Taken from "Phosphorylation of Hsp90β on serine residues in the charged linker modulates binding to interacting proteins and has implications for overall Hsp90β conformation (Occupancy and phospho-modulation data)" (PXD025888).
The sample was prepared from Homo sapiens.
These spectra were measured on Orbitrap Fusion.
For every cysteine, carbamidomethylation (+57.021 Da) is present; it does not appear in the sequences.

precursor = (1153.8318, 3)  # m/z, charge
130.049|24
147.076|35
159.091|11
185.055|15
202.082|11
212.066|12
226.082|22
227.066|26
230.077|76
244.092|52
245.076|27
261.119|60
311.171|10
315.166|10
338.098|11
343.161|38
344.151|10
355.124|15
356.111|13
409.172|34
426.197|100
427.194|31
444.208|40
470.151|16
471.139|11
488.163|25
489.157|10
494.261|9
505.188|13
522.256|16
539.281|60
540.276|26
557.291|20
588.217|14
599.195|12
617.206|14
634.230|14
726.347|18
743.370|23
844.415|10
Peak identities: no ion series assigned
Putative IDs: unidentified
Measured neutral mass: 3458.474 Da